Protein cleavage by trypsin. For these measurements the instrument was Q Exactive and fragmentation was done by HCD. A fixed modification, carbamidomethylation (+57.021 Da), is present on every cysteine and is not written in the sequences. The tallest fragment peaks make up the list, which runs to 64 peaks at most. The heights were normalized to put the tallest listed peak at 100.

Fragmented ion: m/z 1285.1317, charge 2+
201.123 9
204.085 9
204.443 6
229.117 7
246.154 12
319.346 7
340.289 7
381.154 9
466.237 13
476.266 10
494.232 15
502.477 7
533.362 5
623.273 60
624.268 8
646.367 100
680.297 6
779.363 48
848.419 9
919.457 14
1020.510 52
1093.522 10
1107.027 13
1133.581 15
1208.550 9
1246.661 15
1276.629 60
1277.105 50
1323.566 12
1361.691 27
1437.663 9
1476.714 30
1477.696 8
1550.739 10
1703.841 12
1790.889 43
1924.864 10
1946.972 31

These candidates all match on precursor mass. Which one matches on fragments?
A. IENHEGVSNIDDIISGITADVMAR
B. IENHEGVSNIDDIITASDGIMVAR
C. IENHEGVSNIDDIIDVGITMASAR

Answer: B

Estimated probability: 99%
Assignments: 201.123 is int ID-28, 229.117 is int ID, 246.154 is y(2), 466.237 is a(4), 476.266 is y(4), 494.232 is b(4), 623.273 is b(5), 646.367 is y(6), 680.297 is b(6), 779.363 is b(7), 848.419 is y(8), 919.457 is y(9), 1020.510 is y(10), 1093.522 is b(10), 1107.027 is y(21)^2+, 1133.581 is y(11), 1208.550 is b(11), 1246.661 is y(12), 1276.629 is parent-17^2+, 1323.566 is b(12), 1361.691 is y(13), 1476.714 is y(14), 1703.841 is y(16), 1790.889 is y(17), 1946.972 is y(19)